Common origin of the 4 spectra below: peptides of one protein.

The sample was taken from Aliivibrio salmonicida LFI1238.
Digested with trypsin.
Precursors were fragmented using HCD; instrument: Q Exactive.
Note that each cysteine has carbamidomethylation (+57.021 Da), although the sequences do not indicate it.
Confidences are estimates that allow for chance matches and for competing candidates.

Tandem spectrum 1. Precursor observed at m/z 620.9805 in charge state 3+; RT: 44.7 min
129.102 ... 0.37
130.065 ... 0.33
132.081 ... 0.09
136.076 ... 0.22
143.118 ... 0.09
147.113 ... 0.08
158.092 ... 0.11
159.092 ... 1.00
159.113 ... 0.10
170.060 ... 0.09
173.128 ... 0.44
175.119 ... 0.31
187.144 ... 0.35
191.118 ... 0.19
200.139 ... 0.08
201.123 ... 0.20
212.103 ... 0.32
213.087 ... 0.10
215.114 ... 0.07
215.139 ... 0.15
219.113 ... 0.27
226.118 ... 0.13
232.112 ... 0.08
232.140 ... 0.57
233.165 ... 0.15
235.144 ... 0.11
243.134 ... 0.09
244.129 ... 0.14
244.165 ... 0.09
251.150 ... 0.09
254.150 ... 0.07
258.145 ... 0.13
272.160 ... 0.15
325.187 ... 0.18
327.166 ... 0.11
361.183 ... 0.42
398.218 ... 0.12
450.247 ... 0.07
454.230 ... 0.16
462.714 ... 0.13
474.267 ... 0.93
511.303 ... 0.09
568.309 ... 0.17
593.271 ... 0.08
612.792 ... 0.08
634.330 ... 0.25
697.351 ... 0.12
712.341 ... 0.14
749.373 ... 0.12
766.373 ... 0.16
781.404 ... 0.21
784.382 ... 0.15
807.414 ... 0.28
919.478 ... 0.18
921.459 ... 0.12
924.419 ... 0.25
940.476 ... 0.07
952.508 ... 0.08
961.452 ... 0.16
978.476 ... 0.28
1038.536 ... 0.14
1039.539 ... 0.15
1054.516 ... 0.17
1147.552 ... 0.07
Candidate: KDPNLESVGNWFLEGR, high
Annotated peaks:
158.092 → y1-NH3
159.092 → imm W
175.119 → y1
212.103 → int. PN
213.087 → int. DP
215.114 → y2-NH3
215.139 → int. LE-CO
219.113 → b4-H2O++
226.118 → b2-H2O
232.140 → y2
243.134 → int. LE
244.129 → b2
325.187 → int. PNL
361.183 → y3
454.230 → int. PNLE
474.267 → y4
568.309 → b5
697.351 → b6
766.373 → b7-H2O
784.382 → b7
807.414 → y6
921.459 → y7
940.476 → b9
961.452 → y8-NH3
978.476 → y8
1054.516 → b10
1147.552 → y10-NH3

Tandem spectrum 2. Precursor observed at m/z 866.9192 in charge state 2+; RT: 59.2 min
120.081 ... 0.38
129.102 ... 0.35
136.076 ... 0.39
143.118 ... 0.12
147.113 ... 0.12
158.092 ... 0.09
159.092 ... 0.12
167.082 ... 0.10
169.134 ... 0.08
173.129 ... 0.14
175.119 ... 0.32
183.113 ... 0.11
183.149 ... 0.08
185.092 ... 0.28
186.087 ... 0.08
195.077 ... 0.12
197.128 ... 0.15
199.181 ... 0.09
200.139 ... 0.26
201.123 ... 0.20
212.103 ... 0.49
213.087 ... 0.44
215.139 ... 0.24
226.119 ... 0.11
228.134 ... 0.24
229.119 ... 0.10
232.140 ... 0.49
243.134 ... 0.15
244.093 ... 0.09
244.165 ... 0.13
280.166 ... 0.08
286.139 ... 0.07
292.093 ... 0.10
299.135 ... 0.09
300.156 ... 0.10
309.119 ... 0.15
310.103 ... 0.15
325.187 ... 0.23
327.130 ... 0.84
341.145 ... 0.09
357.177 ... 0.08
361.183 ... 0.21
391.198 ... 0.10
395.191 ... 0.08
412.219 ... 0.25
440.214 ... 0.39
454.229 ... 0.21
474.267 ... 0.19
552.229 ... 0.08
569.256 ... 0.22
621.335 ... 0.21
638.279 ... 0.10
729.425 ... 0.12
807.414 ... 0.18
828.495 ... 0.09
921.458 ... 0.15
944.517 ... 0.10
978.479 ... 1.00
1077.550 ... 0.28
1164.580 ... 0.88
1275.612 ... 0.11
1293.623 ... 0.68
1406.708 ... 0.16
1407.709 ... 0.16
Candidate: DPNLESVGNWFLEGR, high
Annotated peaks:
120.081 → imm F
158.092 → y1-NH3
159.092 → imm W
175.119 → y1
185.092 → a2
195.077 → b2-H2O
200.139 → int. NL-CO
212.103 → int. PN
213.087 → b2
215.139 → int. LE-CO
228.134 → int. NL
232.140 → y2
243.134 → int. LE
299.135 → a3
300.156 → int. LEG
309.119 → b3-H2O
310.103 → b3-NH3
325.187 → int. PNL
327.130 → b3
357.177 → int. NLE
361.183 → y3
412.219 → a4
440.214 → b4
454.229 → int. PNLE
474.267 → y4
552.229 → b5-NH3
569.256 → b5
621.335 → y5
638.279 → b6-H2O
807.414 → y6
921.458 → y7
978.479 → y8
1077.550 → y9
1164.580 → y10
1275.612 → y11-H2O
1293.623 → y11
1406.708 → y12
1407.709 → y12 isotope

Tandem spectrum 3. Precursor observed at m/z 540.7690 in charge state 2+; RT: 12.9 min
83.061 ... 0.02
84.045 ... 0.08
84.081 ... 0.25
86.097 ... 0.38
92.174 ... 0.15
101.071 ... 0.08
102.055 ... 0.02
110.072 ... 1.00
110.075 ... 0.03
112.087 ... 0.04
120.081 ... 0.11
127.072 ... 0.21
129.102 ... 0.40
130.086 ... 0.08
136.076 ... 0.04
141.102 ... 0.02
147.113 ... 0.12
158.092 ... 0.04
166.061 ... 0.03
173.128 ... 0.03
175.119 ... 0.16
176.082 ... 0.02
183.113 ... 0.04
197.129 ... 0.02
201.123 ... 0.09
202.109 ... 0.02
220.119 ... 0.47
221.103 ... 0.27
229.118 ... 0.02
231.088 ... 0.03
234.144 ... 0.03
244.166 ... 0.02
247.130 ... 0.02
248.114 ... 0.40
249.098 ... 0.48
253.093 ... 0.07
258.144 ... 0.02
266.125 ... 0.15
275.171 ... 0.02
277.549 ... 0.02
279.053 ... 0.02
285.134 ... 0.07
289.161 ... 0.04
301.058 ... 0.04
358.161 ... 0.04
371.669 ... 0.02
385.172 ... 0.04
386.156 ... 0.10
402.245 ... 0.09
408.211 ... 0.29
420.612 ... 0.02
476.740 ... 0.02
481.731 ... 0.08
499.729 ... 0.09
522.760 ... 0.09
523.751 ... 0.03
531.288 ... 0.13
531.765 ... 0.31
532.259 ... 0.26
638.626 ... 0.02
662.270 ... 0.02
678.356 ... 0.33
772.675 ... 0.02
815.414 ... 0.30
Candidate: QHHFELNR, high
Annotated peaks:
84.045 → imm E-H2O
86.097 → imm L/I
101.071 → a1
102.055 → imm E
110.072 → imm H
112.087 → imm R-NH3
120.081 → imm F
158.092 → y1-NH3
175.119 → y1
248.114 → b2-H2O
249.098 → b2-NH3
266.125 → b2
285.134 → int. HF
289.161 → y2
385.172 → b3-H2O
386.156 → b3-NH3
402.245 → y3
408.211 → y6++
476.740 → y7++
531.288 → y4
531.765 → precursor-H2O++
532.259 → precursor-NH3++
662.270 → b5-NH3
678.356 → y5
815.414 → y6

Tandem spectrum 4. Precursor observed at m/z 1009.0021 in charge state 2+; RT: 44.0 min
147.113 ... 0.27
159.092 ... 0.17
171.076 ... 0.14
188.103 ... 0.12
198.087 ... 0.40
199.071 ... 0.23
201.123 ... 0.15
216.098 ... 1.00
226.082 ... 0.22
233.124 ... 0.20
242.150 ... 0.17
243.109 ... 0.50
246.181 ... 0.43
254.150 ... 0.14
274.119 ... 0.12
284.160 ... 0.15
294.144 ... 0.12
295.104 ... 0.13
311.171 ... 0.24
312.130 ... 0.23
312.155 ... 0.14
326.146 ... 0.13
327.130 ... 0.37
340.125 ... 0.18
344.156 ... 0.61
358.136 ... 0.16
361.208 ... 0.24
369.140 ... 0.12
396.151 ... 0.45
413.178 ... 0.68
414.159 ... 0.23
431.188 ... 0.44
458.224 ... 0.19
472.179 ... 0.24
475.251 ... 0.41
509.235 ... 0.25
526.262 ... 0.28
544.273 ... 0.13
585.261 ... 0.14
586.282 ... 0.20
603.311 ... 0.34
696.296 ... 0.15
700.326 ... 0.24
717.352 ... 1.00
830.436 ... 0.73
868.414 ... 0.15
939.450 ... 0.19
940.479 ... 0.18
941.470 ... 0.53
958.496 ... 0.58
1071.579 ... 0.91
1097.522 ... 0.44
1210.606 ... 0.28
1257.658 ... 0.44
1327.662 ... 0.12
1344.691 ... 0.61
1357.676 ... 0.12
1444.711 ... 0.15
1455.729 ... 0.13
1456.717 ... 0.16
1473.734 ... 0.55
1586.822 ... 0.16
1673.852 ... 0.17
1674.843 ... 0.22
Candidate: TNQSIESWLQLNQNDVK, high
Annotated peaks:
147.113 → y1
159.092 → imm W
188.103 → a2
198.087 → b2-H2O
199.071 → b2-NH3
201.123 → int. SI
216.098 → b2
242.150 → int. LQ
243.109 → int. NQ
246.181 → y2
274.119 → int. SW
326.146 → b3-H2O
327.130 → b3-NH3
344.156 → b3
358.136 → int. QND
361.208 → y3
413.178 → b4-H2O
414.159 → b4-NH3
431.188 → b4
458.224 → y4-NH3
472.179 → int. NQND
475.251 → y4
526.262 → b5-H2O
544.273 → b5
586.282 → y5-NH3
603.311 → y5
700.326 → y6-NH3
717.352 → y6
830.436 → y7
940.479 → y8-H2O
941.470 → y8-NH3
958.496 → y8
1071.579 → y9
1257.658 → y10
1327.662 → y11-NH3
1344.691 → y11
1455.729 → y12-H2O
1456.717 → y12-NH3
1473.734 → y12
1586.822 → y13
1673.852 → y14
1674.843 → y14 isotope

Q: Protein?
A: Exported protein (VSAL_I2033, B6EHQ7).

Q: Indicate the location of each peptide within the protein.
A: KDPNLESVGNWFLEGR (50-65), DPNLESVGNWFLEGR (51-65), QHHFELNR (66-73), TNQSIESWLQLNQNDVK (89-105).

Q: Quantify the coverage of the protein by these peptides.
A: Residues covered: 41; residues in the protein: 170; coverage: 24%.